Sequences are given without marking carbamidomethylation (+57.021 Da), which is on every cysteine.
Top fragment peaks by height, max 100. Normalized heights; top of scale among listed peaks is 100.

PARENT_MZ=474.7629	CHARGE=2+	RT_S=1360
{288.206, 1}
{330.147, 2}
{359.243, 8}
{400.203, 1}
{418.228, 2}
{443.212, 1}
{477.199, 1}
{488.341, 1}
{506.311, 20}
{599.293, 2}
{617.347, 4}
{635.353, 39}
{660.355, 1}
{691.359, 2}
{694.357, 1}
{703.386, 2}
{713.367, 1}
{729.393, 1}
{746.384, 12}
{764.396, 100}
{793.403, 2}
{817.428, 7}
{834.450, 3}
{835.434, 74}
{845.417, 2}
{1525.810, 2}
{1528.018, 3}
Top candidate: LAEQ[+0.9840]FAIR (almost certain)
Chemical formula: C43H69N11O13; Error: +3.8 ppm; Share of listed intensity explained: 90%; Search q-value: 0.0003; Order taken from the database: I7-R8
What each peak is: 288.206 y2; 359.243 y3; 506.311 y4; 635.353 y5; 764.396 y6; 835.434 y7; 443.212 b4; 746.384 y6-H2O; 817.428 y7-H2O; 477.199 int AEQ[+0.9840]F

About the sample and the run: The biological material was derived from Phytophthora nicotianae. Recorded for this sample: material: zoospore flagella membrane fraction; time: zoospore stage; medium: V8 liquid medium, then 2% water agar for 7 days, zoospores released in water; extract: membrane-enriched (Mem-PER), SDS-PAGE gel band in-gel tryptic digest. Protein digestion was performed with trypsin. The instrument in this experiment was timsTOF Pro.